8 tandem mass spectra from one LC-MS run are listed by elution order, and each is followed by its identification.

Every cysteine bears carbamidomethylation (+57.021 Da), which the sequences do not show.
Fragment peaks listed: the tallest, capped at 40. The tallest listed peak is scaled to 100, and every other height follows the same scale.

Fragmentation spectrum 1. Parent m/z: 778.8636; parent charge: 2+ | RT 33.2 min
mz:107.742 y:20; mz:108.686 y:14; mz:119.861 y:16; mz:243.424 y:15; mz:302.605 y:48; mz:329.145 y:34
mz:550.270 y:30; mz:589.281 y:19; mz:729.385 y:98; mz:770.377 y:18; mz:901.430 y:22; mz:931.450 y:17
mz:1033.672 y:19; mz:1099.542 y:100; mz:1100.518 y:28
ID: VNDEPTGDPESLAGR 0.90
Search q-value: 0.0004
Organism: Aspergillus brasiliensis
Interpreted peaks: {"329.145": "b3", "550.270": "y11++", "729.385": "y7", "901.430": "y9", "1099.542": "y11"}

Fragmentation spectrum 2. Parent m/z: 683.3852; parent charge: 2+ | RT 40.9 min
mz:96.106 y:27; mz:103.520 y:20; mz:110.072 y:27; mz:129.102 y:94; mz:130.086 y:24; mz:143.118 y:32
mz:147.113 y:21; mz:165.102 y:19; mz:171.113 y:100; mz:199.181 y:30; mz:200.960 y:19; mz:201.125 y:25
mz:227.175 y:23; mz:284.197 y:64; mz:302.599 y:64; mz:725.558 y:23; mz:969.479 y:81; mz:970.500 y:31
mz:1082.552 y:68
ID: VALLSDSYKLEK 0.90
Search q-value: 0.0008
Organism: Aspergillus brasiliensis
Interpreted peaks: {"129.102": "y1-H2O", "130.086": "y1-NH3", "143.118": "a2", "147.113": "y1", "171.113": "b2", "199.181": "internal LL-CO", "201.125": "internal LS", "227.175": "internal LL", "284.197": "b3", "969.479": "y8", "1082.552": "y9"}

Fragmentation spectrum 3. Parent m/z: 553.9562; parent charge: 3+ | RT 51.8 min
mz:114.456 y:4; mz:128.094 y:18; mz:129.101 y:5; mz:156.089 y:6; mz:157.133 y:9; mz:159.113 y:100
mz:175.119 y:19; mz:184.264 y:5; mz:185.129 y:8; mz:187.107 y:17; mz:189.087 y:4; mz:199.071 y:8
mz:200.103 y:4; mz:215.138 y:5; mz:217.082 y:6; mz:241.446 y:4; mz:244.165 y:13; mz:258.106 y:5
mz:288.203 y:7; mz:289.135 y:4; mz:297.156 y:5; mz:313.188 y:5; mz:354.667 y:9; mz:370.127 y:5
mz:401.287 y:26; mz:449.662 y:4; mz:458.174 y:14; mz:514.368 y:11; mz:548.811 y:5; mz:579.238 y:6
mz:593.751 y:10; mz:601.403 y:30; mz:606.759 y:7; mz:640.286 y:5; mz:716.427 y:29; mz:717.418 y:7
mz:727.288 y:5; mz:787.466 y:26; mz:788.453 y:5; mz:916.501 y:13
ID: LAQENTSEADSLLLR 0.99
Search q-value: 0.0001
Organism: Aspergillus brasiliensis
Interpreted peaks: {"157.133": "a2", "175.119": "y1", "185.129": "b2", "288.203": "y2", "313.188": "b3", "401.287": "y3", "514.368": "y4", "601.403": "y5", "640.286": "b6-NH3", "716.427": "y6", "787.466": "y7", "916.501": "y8"}

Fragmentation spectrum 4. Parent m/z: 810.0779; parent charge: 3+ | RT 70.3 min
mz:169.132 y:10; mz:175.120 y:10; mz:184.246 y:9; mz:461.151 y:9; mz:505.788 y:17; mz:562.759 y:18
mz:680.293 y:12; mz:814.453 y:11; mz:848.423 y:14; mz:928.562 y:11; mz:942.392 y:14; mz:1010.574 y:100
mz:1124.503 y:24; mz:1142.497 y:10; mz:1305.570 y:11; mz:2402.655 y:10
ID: HLQDEGFDVTYLPVQNNGLIR 0.90
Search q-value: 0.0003
Organism: Aspergillus brasiliensis
Interpreted peaks: {"175.120": "y1", "505.788": "y9++", "562.759": "b10-H2O++", "680.293": "b6", "814.453": "y7", "942.392": "b8", "1010.574": "y9", "1124.503": "b10-H2O", "1142.497": "b10", "1305.570": "b11"}

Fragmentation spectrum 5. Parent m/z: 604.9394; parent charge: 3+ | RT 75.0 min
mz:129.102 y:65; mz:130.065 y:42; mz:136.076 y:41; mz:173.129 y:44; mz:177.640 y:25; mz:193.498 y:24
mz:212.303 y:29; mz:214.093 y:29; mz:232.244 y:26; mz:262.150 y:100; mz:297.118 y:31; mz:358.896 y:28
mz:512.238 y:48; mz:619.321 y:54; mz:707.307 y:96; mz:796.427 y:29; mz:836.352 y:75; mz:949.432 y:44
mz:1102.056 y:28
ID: AQDSFDTVIEGWSDSR 0.90
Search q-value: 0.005
Organism: Aspergillus brasiliensis
Interpreted peaks: {"262.150": "y2", "297.118": "b3-H2O", "707.307": "y6", "836.352": "y7", "949.432": "y8"}

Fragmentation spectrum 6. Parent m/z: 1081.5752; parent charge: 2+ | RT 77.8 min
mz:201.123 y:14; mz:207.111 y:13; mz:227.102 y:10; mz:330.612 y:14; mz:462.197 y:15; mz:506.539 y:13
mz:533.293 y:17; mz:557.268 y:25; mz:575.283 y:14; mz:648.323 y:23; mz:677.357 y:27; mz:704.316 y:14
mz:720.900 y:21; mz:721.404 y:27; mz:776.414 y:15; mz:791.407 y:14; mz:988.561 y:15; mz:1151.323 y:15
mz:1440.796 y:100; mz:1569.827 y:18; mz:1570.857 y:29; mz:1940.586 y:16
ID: SFSGTLEPVQQVLKDSGLEK 0.90
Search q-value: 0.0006
Organism: Aspergillus brasiliensis
Interpreted peaks: {"207.111": "a2", "227.102": "internal EP", "462.197": "b5-H2O", "533.293": "y5", "575.283": "b6-H2O", "648.323": "y6", "704.316": "b7-H2O", "720.900": "y13++", "721.404": "y13++ iso1", "776.414": "y7", "988.561": "y9", "1440.796": "y13", "1569.827": "y14"}

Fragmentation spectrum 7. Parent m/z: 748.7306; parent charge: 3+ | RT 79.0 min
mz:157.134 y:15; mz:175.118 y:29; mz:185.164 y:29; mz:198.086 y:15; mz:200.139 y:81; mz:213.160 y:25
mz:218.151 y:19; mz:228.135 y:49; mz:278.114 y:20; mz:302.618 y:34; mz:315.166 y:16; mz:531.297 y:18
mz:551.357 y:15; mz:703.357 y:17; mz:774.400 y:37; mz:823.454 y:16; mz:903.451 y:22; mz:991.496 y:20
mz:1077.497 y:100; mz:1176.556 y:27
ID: NILNSVLVNTVSSEAEVEQAK 0.90
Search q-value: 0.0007
Organism: Aspergillus brasiliensis
Interpreted peaks: {"185.164": "internal VL-CO", "200.139": "a2", "213.160": "internal VL", "218.151": "y2", "228.135": "b2", "315.166": "internal LNS", "703.357": "y6", "774.400": "y7", "903.451": "y8", "1077.497": "y10", "1176.556": "y11"}

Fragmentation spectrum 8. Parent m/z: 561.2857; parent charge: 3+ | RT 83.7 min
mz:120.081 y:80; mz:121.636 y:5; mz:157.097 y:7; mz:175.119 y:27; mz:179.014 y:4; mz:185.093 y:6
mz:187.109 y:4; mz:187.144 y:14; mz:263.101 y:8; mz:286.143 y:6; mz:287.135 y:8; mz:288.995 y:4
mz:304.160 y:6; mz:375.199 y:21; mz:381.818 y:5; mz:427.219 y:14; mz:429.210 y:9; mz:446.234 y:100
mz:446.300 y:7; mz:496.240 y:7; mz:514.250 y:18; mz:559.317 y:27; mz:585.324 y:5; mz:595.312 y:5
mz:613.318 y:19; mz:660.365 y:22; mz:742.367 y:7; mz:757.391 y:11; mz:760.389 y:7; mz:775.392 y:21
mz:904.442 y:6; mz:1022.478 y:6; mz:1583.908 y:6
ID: SPTLDVFFDTIAAER 0.99
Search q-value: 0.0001
Organism: Aspergillus brasiliensis
Interpreted peaks: {"120.081": "immonium F", "157.097": "a2", "175.119": "y1", "185.093": "b2", "263.101": "internal FD", "286.143": "b3", "287.135": "y2-NH3", "304.160": "y2", "375.199": "y3", "427.219": "internal PTLD", "429.210": "y4-NH3", "446.234": "y4", "496.240": "b5-H2O", "514.250": "b5", "559.317": "y5", "585.324": "a6", "595.312": "b6-H2O", "613.318": "b6", "660.365": "y6", "742.367": "b7-H2O", "757.391": "y7-H2O", "760.389": "b7", "775.392": "y7", "904.442": "y8-H2O", "1022.478": "b9"}

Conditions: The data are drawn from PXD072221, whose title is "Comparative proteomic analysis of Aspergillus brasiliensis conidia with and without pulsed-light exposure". Species of origin: Aspergillus brasiliensis CBS 101740. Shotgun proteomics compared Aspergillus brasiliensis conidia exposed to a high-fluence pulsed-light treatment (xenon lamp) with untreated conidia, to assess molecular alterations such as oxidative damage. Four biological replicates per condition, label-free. The sample: strain: CBS 101740; material: conidia; treatment: untreated control; dose: 0 J/cm2. Enzyme used for proteolysis: trypsin. What were the spectra measured on? Q Exactive HF.